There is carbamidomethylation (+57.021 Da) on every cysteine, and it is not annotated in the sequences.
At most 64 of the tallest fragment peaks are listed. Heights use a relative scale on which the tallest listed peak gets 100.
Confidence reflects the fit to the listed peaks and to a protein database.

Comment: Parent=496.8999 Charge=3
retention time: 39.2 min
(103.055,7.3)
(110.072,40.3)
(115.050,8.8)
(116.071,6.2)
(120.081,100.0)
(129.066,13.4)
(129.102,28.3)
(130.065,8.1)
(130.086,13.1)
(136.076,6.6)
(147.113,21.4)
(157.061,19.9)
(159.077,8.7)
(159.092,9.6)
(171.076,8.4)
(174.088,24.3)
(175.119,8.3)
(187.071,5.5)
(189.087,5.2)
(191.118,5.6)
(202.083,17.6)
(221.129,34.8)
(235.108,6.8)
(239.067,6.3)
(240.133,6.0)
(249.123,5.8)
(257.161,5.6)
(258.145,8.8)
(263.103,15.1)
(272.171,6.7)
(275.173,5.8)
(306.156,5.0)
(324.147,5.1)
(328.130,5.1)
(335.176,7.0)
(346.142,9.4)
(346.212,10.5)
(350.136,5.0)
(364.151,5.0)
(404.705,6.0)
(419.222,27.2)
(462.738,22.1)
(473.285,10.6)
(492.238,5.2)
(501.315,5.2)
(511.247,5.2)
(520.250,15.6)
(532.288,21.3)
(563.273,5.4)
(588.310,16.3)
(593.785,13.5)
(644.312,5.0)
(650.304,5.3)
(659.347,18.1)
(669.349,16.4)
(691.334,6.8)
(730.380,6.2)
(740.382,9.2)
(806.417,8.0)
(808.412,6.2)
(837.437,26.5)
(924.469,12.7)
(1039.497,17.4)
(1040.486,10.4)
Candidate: NSTFDSPAHWAQK
Confidence: confident
Other possibilities: nothing close
Modified residues: none
Formula: C66H93N19O21
Monoisotopic mass: 1487.6793 Da
Precursor error: -1.0 ppm
Protein match: Epidermal growth factor receptor (EGFR, P00533)
Position in protein: 1148-1160
Stretches of unproven order: N1-S2
Annotation: 110.072 imm H, 120.081 imm F, 129.102 y1-H2O, 130.086 y1-NH3, 147.113 y1, 159.092 imm W, 171.076 int ST-H2O, 174.088 a2, 189.087 int ST, 202.083 b2, 221.129 int TF-CO, 235.108 int FD-CO, 249.123 int TF, 257.161 y2-H2O, 258.145 y2-NH3, 263.103 int FD, 275.173 y2, 306.156 int PAH, 324.147 int HW, 335.176 y5²⁺, 346.142 int TFD-H2O, 346.212 y3, 350.136 int FDS, 364.151 int TFD, 419.222 y7²⁺, 462.738 y8²⁺, 492.238 int PAHW, 511.247 y9-H2O²⁺, 520.250 y9²⁺, 532.288 y4, 563.273 int PAHWA, 593.785 y10²⁺, 644.312 y11²⁺, 669.349 y5, 691.334 int PAHWAQ, 740.382 y6, 837.437 y7, 924.469 y8, 1039.497 y9

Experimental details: The specimen is from Homo sapiens. Sample conditions: material: cells; treatment: EGF; extract: EGFR immunoprecipitate; method: AP-MS, Q Exactive. Note that fragmentation was by HCD.